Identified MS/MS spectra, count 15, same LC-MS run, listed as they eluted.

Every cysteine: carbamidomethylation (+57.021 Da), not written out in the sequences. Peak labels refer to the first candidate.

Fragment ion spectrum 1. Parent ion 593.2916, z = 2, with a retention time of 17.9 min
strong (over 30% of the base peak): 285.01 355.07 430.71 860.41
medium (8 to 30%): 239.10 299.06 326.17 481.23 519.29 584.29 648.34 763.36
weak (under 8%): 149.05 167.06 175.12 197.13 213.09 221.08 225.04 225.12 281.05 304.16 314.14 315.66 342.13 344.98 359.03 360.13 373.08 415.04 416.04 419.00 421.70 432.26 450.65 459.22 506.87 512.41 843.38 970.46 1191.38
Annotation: y1 175.12 | y2 304.16 | y3 432.26 | y4 519.29 | y5 648.34 | y6 763.36 | y7 860.41 | y7^2+ 430.71 | y8^2+ 481.23 | b2 225.12 | b3 326.17 | y5-H2O^2+ 315.66 | y7-NH3 843.38 | y7-H2O^2+ 421.70 | a2 197.13 | parent-H2O^2+ 584.29 | int PD 213.09 | int TPD 314.14 | int PDE 342.13
Best match: [Gln->pyro-Glu]-QLTPDESKER
How sure: secure
Chemical formula: C49H80N14O20 | Precursor error: +1.1 ppm | Species: Homo sapiens

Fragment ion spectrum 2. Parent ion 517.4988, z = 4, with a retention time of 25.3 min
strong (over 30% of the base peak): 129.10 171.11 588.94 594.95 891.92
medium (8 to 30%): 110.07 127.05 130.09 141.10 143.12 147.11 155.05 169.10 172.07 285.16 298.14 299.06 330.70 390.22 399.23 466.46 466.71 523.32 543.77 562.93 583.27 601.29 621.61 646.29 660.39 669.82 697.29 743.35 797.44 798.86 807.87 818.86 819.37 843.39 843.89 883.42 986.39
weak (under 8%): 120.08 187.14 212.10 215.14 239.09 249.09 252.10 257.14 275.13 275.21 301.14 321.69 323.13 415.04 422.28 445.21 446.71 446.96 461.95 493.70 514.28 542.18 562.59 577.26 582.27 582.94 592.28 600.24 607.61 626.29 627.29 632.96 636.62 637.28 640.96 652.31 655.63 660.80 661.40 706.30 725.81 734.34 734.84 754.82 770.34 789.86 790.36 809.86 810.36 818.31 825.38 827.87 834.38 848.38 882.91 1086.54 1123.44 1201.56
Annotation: y1 147.11 | y2 275.21 | y3 422.28 | y4 523.32 | y5 660.39 | y5^2+ 330.70 | y6 797.44 | y6^2+ 399.23 | y9 1086.54 | y9^2+ 543.77 | y10 1201.56 | y10^2+ 601.29 | y11^2+ 669.82 | y12^2+ 743.35 | y13^2+ 807.87 | y14^2+ 843.39 | y14^3+ 562.59 | y15^2+ 891.92 | y15^3+ 594.95 | y16^3+ 632.96 | b2 171.11 | b3 285.16 | b17^3+ 640.96 | y1-H2O 129.10 | y1-NH3 130.09 | y5-H2O^2+ 321.69 | y6-H2O^2+ 390.22 | y10-H2O^2+ 592.28 | y11-H2O^2+ 660.80 | y12-H2O^2+ 734.34 | y12-NH3^2+ 734.84 | y13-H2O^2+ 798.86 | y14-H2O^2+ 834.38 | y15-H2O^2+ 882.91 | a2 143.12 | int PA-CO 141.10 | int PA 169.10 | int GN 172.07 | int NP 212.10 | int HH 275.13 | int PAE 298.14 | int PAEF 445.21 | int HTFK 514.28 | int PAEFH 582.27 | int PAEFHD 697.29 | imm(H) 110.07 | imm(F) 120.08 | y14^3+ M+1 562.93 | y14^2+ M+1 843.89
Best match: LGNPAEFHDSSDHHTFKK
How sure: secure
Chemical formula: C91H131N27O29 | Precursor error: +2.7 ppm | Species: Homo sapiens

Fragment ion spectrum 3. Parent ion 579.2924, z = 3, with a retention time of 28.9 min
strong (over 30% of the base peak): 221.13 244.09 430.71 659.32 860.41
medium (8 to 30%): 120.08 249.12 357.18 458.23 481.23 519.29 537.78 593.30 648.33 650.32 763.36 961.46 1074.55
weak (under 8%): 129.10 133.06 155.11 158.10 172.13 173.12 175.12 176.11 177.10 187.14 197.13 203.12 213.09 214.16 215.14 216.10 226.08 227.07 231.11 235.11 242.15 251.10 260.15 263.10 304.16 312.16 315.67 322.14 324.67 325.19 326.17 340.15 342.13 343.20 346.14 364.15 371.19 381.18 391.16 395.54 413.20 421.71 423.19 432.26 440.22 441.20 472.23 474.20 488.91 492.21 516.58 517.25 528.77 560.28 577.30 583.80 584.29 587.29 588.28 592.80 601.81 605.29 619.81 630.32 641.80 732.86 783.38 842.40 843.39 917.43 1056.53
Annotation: y1 175.12 | y2 304.16 | y4 519.29 | y4^2+ 260.15 | y5 648.33 | y5^2+ 324.67 | y6 763.36 | y7 860.41 | y7^2+ 430.71 | y8 961.46 | y8^2+ 481.23 | y9 1074.55 | y9^2+ 537.78 | y10^2+ 601.81 | y11^2+ 659.32 | y12^2+ 732.86 | y12^3+ 488.91 | y13^2+ 783.38 | y5-H2O 630.32 | y5-H2O^2+ 315.67 | y7-H2O 842.40 | y7-NH3 843.39 | y7-H2O^2+ 421.71 | y8-H2O^2+ 472.23 | y9-H2O 1056.53 | y9-H2O^2+ 528.77 | y10-H2O^2+ 592.80 | y10-NH3^2+ 593.30 | y11-H2O^2+ 650.32 | int LT-CO 187.14 | int LT-H2O 197.13 | int PD 213.09 | int QL-CO 214.16 | int LT 215.14 | int DQ-CO 216.10 | int TF-CO 221.13 | int TF-H2O 231.11 | int FD-CO 235.11 | int QL 242.15 | int DQ 244.09 | int TF 249.12 | int FD 263.10 | int QLT-H2O 325.19 | int PDE 342.13 | int QLT 343.20 | int TFD-H2O 346.14 | int DQL 357.18 | int TFD 364.15 | int FDQ 391.16 | int DQLT 458.23 | int TFDQ 492.21 | imm(F) 120.08
Best match: [Acetyl]-KTFDQLTPDESKER
How sure: probable
Chemical formula: C74H118N20O28 | Precursor error: +7.4 ppm | Species: Homo sapiens

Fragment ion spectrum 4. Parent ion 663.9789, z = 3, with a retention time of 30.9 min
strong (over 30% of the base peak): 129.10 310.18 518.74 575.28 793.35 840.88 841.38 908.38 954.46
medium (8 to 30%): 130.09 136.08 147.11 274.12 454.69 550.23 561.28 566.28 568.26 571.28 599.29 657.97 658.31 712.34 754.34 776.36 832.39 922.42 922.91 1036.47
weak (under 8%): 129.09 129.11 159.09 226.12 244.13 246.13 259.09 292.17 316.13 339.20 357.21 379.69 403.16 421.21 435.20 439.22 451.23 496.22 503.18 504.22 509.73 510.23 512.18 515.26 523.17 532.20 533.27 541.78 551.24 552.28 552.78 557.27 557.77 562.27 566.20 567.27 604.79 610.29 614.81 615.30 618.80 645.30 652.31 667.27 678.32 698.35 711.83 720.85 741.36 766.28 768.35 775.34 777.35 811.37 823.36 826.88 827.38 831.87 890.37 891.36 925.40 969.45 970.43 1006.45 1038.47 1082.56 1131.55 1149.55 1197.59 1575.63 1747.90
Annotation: y1 147.11 | y2 310.18 | y3 439.22 | y4 568.26 | y5 754.34 | y6 841.38 | y7 954.46 | y8 1082.56 | y8^2+ 541.78 | y9 1197.59 | y9^2+ 599.29 | y11^2+ 720.85 | y13^3+ 571.28 | b3 435.20 | b4 550.23 | b5 678.32 | b6 793.35 | b7 908.38 | b7^2+ 454.69 | b8 1036.47 | b8^2+ 518.74 | b9 1149.55 | b9^2+ 575.28 | b10^2+ 618.80 | b11^2+ 711.83 | b12^2+ 776.36 | b13^2+ 840.88 | b14^2+ 922.42 | y1-H2O 129.10 | y1-NH3 130.09 | y2-H2O 292.17 | y3-H2O 421.21 | y4-NH3 551.24 | y6-H2O 823.36 | y8-NH3^2+ 533.27 | y11-NH3^2+ 712.34 | b6-H2O 775.34 | b7-H2O 890.37 | b8-H2O^2+ 509.73 | b9-H2O 1131.55 | b9-H2O^2+ 566.28 | b13-H2O^2+ 831.87 | parent-H2O^3+ 657.97 | parent-NH3^3+ 658.31 | int DK 244.13 | int SW-CO 246.13 | int EE 259.09 | int SW 274.12 | int WE 316.13 | int DKI 357.21 | int SWE 403.16 | int DRDK 515.26 | int SWEE 532.20 | imm(Y) 136.08 | imm(W) 159.09
Best match: YDRDKDDKISWEEYK
How sure: secure
Chemical formula: C88H128N22O31 | Precursor error: +1.6 ppm | Species: Homo sapiens

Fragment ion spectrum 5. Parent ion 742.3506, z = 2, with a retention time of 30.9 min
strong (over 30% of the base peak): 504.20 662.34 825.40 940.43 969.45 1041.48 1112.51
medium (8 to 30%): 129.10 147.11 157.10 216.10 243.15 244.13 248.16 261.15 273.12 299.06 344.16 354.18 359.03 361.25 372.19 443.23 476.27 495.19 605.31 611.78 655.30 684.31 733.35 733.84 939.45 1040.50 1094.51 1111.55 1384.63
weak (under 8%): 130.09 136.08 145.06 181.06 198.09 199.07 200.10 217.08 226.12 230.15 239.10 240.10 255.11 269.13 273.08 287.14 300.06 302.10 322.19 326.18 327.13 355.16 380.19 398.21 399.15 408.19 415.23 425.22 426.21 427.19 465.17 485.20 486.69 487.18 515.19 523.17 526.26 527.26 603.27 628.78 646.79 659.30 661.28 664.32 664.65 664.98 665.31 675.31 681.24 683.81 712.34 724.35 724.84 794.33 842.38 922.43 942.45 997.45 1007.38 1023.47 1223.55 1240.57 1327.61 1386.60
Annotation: y1 147.11 | y2 248.16 | y3 361.25 | y4 476.27 | y5 605.31 | y6 662.34 | y7 825.40 | y8 940.43 | y9 1041.48 | y10 1112.51 | y11 1240.57 | y12 1327.61 | y13 1384.63 | b2 157.10 | b3 244.13 | b4 372.19 | b5 443.23 | b7 659.30 | y1-NH3 130.09 | y2-H2O 230.15 | y8-H2O 922.43 | y9-H2O 1023.47 | y10-H2O 1094.51 | y11-NH3 1223.55 | y11-H2O^2+ 611.78 | y12-H2O^2+ 655.30 | y13-H2O^2+ 683.81 | b3-H2O 226.12 | b4-H2O 354.18 | b4-NH3 355.16 | b5-H2O 425.22 | b6-H2O 526.26 | a2 129.10 | a5 415.23 | parent-H2O^2+ 733.35 | parent-NH3^2+ 733.84 | int GS 145.06 | int SQ-H2O 198.09 | int TN[Deamidated]-H2O 199.07 | int QA 200.10 | int SQ 216.10 | int TN[Deamidated] 217.08 | int GSQ-H2O 255.11 | int SQA-H2O 269.13 | int GSQ 273.12 | int SQA 287.14 | int GED 302.10 | int GSQA 344.16 | imm(Y) 136.08
Best match: VGSQATN[Deamidated]YGEDLTK
How sure: secure
Chemical formula: C62H98N16O26 | Precursor error: +1.9 ppm | Species: Homo sapiens

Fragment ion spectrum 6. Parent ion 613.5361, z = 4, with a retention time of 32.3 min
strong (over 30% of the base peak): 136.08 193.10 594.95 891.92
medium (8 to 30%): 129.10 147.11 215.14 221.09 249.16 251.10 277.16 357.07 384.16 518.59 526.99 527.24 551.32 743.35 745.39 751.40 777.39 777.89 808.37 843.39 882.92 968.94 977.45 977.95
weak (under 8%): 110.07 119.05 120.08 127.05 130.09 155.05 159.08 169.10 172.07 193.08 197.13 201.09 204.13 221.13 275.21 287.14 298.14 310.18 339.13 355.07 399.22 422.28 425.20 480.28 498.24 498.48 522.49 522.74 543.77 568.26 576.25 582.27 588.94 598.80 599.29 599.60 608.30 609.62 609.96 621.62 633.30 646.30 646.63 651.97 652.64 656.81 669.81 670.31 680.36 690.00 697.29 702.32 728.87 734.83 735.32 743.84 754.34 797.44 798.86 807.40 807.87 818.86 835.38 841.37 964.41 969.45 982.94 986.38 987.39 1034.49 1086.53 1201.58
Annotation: y1 147.11 | y2 275.21 | y3 422.28 | y6 797.44 | y6^2+ 399.22 | y9 1086.53 | y9^2+ 543.77 | y11^2+ 669.81 | y12^2+ 743.35 | y13^2+ 807.87 | y14^2+ 843.39 | y15^2+ 891.92 | y15^3+ 594.95 | y17^2+ 977.45 | y17^3+ 651.97 | b2 221.09 | b3 384.16 | b17^2+ 964.41 | y1-H2O 129.10 | y1-NH3 130.09 | y12-NH3^2+ 734.83 | y13-H2O^2+ 798.86 | y15-H2O^2+ 882.92 | y17-NH3^2+ 968.94 | a2 193.10 | int PA 169.10 | int GN 172.07 | int AE 201.09 | int YL-CO 249.16 | int YL 277.16 | int PAE 298.14 | int PAEFH 582.27 | imm(H) 110.07 | imm(F) 120.08 | imm(Y) 136.08 | y11^2+ M+1 670.31 | y13^2+ M+1 808.37 | y17^2+ M+1 977.95
Best match: GYYLGNPAEFHDSSDHHTFKK isolated at M+1
How sure: probable
Chemical formula: C111H152N30O34 | Species: Homo sapiens

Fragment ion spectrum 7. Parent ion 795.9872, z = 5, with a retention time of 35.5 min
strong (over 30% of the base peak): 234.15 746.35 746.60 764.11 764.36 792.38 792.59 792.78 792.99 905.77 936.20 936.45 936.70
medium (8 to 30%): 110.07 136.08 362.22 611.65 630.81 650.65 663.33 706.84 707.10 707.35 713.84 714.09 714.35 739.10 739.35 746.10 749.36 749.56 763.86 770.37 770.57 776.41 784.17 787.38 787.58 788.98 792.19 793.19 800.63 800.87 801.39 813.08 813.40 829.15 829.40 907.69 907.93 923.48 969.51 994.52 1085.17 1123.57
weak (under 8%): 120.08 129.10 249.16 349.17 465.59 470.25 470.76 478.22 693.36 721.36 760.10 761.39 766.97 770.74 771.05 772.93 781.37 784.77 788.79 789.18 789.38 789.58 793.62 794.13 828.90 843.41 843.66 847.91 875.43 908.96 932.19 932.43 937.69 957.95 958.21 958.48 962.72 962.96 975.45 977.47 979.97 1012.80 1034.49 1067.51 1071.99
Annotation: y2 234.15 | y3 349.17 | y4 478.22 | y6 663.33 | y7 776.41 | y8 923.48 | y9 994.52 | y10 1123.57 | y11^2+ 630.81 | y18^2+ 1071.99 | y26^3+ 1012.80 | b6^2+ 362.22 | b8^2+ 470.25 | b12^3+ 465.59 | b16^3+ 611.65 | b19^3+ 721.36 | b23^3+ 905.77 | y1-H2O 129.10 | parent-H2O^5+ 792.19 | parent-NH3^5+ 792.38 | imm(H) 110.07 | imm(F) 120.08 | imm(Y) 136.08 | b8^2+ M+1 470.76 | parent-NH3^5+ M+1 792.59 | parent-NH3^5+ M+2 792.78 | parent-NH3^5+ M+3 792.99
Best match: RVVRPDSELGERPPEDNQSFQYDHEAFLGKEDSK isolated at M+1
How sure: probable
Chemical formula: C171H260N50O60 | Species: Homo sapiens

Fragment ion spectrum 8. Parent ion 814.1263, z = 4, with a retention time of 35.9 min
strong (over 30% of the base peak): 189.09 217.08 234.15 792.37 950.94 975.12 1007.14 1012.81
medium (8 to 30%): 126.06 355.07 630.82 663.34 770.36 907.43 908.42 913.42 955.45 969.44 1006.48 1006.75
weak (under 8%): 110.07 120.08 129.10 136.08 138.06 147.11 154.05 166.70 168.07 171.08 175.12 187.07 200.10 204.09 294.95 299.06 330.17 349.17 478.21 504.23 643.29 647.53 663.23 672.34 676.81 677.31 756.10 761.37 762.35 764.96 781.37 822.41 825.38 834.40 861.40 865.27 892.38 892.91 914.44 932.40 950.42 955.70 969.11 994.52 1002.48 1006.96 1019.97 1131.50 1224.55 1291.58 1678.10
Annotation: y1 147.11 | y2 234.15 | y3 349.17 | y4 478.21 | y6 663.34 | y9 994.52 | y11^2+ 630.82 | y15^2+ 907.43 | y16^2+ 950.94 | y25^3+ 975.12 | y26^3+ 1012.81 | b2 217.08 | b3 330.17 | b6 672.34 | b11 1224.55 | b12^2+ 676.81 | y1-H2O 129.10 | y14-NH3^2+ 825.38 | a2 189.09 | int GE 187.07 | imm(H) 110.07 | imm(F) 120.08 | imm(Y) 136.08 | b12^2+ M+1 677.31
Best match: SELGERPPEDNQSFQYDHEAFLGKEDSK isolated at M+1
How sure: probable
Chemical formula: C140H206N38O52 | Species: Homo sapiens

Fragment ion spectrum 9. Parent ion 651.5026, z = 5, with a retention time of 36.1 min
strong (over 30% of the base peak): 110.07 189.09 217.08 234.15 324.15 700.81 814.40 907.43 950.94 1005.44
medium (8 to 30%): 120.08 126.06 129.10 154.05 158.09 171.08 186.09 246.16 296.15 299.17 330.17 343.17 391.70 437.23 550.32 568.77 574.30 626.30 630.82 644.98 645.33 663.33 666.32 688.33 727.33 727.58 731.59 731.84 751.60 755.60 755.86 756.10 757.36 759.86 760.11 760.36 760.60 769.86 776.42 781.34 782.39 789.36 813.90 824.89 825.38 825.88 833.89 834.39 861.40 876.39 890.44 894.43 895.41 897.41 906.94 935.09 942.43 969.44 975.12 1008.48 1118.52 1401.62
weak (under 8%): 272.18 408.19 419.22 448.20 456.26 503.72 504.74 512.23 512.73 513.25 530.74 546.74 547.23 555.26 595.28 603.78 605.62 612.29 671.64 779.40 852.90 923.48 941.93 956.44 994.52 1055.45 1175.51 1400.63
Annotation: y2 234.15 | y6 663.33 | y7 776.42 | y8 923.48 | y9 994.52 | y11^2+ 630.82 | y12^2+ 688.33 | y13^2+ 769.86 | y14^2+ 833.89 | y15^2+ 907.43 | y16^2+ 950.94 | y25^3+ 975.12 | b2 217.08 | b3 330.17 | y1-H2O 129.10 | y6-H2O 645.33 | y14-H2O^2+ 824.89 | y14-NH3^2+ 825.38 | y16-H2O^2+ 941.93 | y16-NH3^2+ 942.43 | b11-H2O^2+ 603.78 | a2 189.09 | int GER 343.17 | int LGER 456.26 | imm(H) 110.07 | imm(F) 120.08 | y14-NH3^2+ M+1 825.88 | y14^2+ M+1 834.39
Best match: SELGERPPEDNQSFQYDHEAFLGKEDSK isolated at M+1
How sure: probable
Chemical formula: C140H206N38O52 | Species: Homo sapiens
Apparently also in the isolation window: HWILPQDYDHAQAEAR, charge 3, m/z 650.65; its peaks: y2 246.16 | b2 324.15 | b3 437.23 | b4 550.32 | y5 574.30 | y7 782.39 | y10 1175.51 | y12 1400.63

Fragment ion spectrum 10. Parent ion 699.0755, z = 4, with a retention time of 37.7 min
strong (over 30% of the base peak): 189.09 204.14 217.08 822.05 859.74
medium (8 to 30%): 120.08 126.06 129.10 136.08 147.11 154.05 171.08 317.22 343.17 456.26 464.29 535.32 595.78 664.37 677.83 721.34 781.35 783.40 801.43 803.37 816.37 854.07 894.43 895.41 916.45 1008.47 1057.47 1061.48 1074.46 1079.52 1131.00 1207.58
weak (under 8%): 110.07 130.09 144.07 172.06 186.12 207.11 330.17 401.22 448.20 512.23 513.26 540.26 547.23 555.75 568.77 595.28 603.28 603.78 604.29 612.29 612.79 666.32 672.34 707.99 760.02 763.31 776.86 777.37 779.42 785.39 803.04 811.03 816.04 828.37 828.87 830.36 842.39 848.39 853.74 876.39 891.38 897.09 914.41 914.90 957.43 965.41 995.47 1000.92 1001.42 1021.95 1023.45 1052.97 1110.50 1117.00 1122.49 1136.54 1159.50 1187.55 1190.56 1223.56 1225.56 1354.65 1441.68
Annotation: y1 147.11 | y2 204.14 | y3 317.22 | y4 464.29 | y5 535.32 | y6 664.37 | y7 801.43 | y7^2+ 401.22 | y8 916.45 | y9 1079.52 | y9^2+ 540.26 | y10 1207.58 | y11 1354.65 | y11^2+ 677.83 | y12 1441.68 | y12^2+ 721.34 | y14^2+ 842.39 | y18^2+ 1061.48 | y18^3+ 707.99 | y19^3+ 760.02 | y20^3+ 803.04 | y21^3+ 822.05 | y22^3+ 859.74 | b2 217.08 | b3 330.17 | b6 672.34 | y1-H2O 129.10 | y1-NH3 130.09 | y2-H2O 186.12 | y10-NH3 1190.56 | y10-H2O^2+ 595.28 | y10-NH3^2+ 595.78 | y13-NH3^2+ 776.86 | y18-NH3^2+ 1052.97 | y21-H2O^2+ 1223.56 | b11-H2O^2+ 603.78 | a2 189.09 | int GER 343.17 | int LGER 456.26 | imm(H) 110.07 | imm(F) 120.08 | imm(Y) 136.08 | b11-H2O^2+ M+1 604.29 | y13-NH3^2+ M+1 777.37 | y20^3+ M+1 803.37
Best match: SELGERPPEDNQSFQYDHEAFLGK
How sure: secure
Chemical formula: C122H177N33O43 | Precursor error: +1.8 ppm | Species: Homo sapiens

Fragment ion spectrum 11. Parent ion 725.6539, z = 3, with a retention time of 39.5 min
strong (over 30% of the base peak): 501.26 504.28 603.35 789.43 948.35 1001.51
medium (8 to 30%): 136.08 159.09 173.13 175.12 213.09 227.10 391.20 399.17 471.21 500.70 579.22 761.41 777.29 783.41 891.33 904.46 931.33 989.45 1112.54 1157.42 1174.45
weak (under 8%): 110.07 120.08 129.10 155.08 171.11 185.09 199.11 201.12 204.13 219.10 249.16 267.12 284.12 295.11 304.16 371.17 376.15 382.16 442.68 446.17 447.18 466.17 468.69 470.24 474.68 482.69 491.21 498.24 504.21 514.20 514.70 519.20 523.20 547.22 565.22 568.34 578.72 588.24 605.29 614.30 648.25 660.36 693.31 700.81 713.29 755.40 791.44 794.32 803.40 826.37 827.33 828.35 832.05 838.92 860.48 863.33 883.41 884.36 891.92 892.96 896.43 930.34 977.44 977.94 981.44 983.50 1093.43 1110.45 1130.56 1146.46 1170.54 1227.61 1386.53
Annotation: y1 175.12 | y2 304.16 | y3 391.20 | y4 504.28 | y5 603.35 | y6 789.43 | y7 904.46 | y8 1001.51 | y8^2+ 501.26 | y10 1227.61 | y10^2+ 614.30 | b2 295.11 | b4 519.20 | b5 648.25 | b6 777.29 | b7 891.33 | b7^2+ 446.17 | b8 948.35 | b8^2+ 474.68 | b9^2+ 523.20 | b10 1174.45 | b12 1386.53 | y8-H2O 983.50 | y9-H2O 1112.54 | b6-CH4SO 713.29 | b8-CH4SO 884.36 | b8-H2O 930.34 | b8-NH3 931.33 | b8-NH3^2+ 466.17 | b9-H2O^2+ 514.20 | b9-NH3^2+ 514.70 | b10-CH4SO 1110.45 | b10-NH3 1157.42 | b10-H2O^2+ 578.72 | b10-NH3^2+ 579.22 | a2 267.12 | a4 491.21 | a7 863.33 | a10 1146.46 | int GP 155.08 | int LS-CO 173.13 | int PD-CO 185.09 | int PE-CO 199.11 | int LS 201.12 | int PD 213.09 | int PE 227.10 | int GPE 284.12 | int PDW 399.17 | int PDWV 498.24 | imm(H) 110.07 | imm(F) 120.08 | imm(W) 159.09
Best match: M[Oxidation]FSHEENGPEPDWVLSER
How sure: secure
Chemical formula: C94H135N25O33S | Precursor error: +1.1 ppm | Species: Homo sapiens

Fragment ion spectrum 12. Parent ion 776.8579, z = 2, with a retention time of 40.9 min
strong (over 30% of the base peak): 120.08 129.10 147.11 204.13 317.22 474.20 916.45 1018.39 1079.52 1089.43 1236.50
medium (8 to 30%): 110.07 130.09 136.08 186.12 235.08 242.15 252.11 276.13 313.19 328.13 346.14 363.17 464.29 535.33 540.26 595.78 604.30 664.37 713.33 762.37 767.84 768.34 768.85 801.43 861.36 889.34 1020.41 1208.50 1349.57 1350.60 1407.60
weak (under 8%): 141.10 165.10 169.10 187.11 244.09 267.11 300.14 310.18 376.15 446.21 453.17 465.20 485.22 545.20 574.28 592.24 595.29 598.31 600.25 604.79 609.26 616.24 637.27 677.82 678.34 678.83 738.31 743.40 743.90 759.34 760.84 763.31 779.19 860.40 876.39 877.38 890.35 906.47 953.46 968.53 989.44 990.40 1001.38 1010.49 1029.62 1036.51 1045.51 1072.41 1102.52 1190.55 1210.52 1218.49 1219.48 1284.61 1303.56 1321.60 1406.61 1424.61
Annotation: y1 147.11 | y2 204.13 | y3 317.22 | y4 464.29 | y5 535.33 | y6 664.37 | y7 801.43 | y8 916.45 | y9 1079.52 | y9^2+ 540.26 | y10^2+ 604.30 | y11^2+ 677.82 | b3 346.14 | b4 474.20 | b5 637.27 | b7 889.34 | b8 1018.39 | b9 1089.43 | b10 1236.50 | b11 1349.57 | b12 1406.61 | y1-H2O 129.10 | y1-NH3 130.09 | y2-H2O 186.12 | y2-NH3 187.11 | y10-NH3 1190.55 | y10-H2O^2+ 595.29 | y10-NH3^2+ 595.78 | b3-H2O 328.13 | b8-NH3 1001.38 | b9-NH3 1072.41 | b10-H2O 1218.49 | b10-NH3 1219.48 | a4 446.21 | a7 861.36 | a8 990.40 | a10 1208.50 | a11 1321.60 | parent-NH3^2+ 768.34 | int HE 267.11 | int FQ 276.13 | int SFQ 363.17 | int DHEA 453.17 | int HEAF 485.22 | int YDHE 545.20 | imm(H) 110.07 | imm(F) 120.08 | imm(Y) 136.08 | b12 M+1 1407.60
Best match: [Gln->pyro-Glu]-QSFQYDHEAFLGK
How sure: secure
Chemical formula: C72H97N17O22 | Precursor error: +1.2 ppm | Species: Homo sapiens

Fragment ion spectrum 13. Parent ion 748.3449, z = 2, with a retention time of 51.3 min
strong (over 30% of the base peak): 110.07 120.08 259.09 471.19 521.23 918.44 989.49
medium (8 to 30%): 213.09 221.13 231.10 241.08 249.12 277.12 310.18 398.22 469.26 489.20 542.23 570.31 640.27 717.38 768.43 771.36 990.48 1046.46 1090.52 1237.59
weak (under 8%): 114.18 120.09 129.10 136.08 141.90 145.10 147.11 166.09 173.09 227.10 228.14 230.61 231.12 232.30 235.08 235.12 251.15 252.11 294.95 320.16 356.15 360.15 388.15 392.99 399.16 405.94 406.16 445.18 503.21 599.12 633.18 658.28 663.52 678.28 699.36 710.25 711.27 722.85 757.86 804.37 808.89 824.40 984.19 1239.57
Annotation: y1 166.09 | y4 521.23 | y5 658.28 | y6 771.36 | y7 918.44 | y9 1090.52 | y10 1237.59 | b2 259.09 | b3 406.16 | y2-H2O 277.12 | y5-H2O 640.27 | b2-H2O 241.08 | b3-H2O 388.15 | b4-H2O 489.20 | a2 231.10 | int TA-CO 145.10 | int TA 173.09 | int FT-CO 221.13 | int PE 227.10 | int HP 235.12 | int FT 249.12 | int LH 251.15 | int FTA 320.16 | int PEE 356.15 | int FLH 398.22 | int AFLH 469.26 | imm(H) 110.07 | imm(F) 120.08
Best match: EEFTAFLHPEEF
How sure: secure
Chemical formula: C71H94N14O22 | Precursor error: +5.7 ppm | Species: Homo sapiens

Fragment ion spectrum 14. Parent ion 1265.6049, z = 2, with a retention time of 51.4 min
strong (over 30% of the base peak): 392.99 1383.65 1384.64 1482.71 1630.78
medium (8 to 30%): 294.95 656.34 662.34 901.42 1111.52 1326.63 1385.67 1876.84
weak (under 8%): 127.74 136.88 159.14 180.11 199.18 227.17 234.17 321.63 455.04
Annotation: y6 662.34 | y10 1111.52 | y12 1326.63 | y13 1383.65 | y14 1482.71 | b2 227.17 | b5 656.34 | b7 901.42 | a2 199.18
Best match: ILENWNMFVGSQATNYGEDLTK
How sure: probable
Chemical formula: C112H168N28O37S | Precursor error: +4.2 ppm | Species: Homo sapiens

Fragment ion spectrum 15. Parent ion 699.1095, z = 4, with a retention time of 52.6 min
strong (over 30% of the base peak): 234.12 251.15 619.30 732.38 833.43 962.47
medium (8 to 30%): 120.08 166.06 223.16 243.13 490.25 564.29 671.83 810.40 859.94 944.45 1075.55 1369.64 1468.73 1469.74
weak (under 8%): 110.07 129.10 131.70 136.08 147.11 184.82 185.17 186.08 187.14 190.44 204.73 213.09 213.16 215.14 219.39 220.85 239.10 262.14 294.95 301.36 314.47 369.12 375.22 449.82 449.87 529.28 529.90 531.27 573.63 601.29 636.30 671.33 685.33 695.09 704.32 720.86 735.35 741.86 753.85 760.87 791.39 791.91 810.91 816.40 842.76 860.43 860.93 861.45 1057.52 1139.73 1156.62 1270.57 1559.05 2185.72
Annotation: y1 147.11 | y2 262.14 | y3 375.22 | y4 490.25 | y5 619.30 | y6 732.38 | y7 833.43 | y8 962.47 | y9 1075.55 | b2 251.15 | b11^2+ 704.32 | b12^2+ 760.87 | b13^2+ 810.40 | b14^2+ 859.94 | b14^3+ 573.63 | y1-H2O 129.10 | y5-H2O 601.29 | y7-NH3 816.40 | y8-H2O 944.45 | y9-H2O^2+ 529.28 | y10-H2O 1156.62 | b6-H2O 735.35 | a2 223.16 | int IV-CO 185.17 | int TL-CO 187.14 | int IV 213.16 | int TL 215.14 | int EI 243.13 | imm(H) 110.07 | imm(F) 120.08
Best match: LHPEEFEHMKEIVVLETLEDIDK
How sure: secure
Chemical formula: C125H197N29O41S | Precursor error: +5.2 ppm | Species: Homo sapiens

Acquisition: Organism of origin: Homo sapiens. Fragmented by HCD.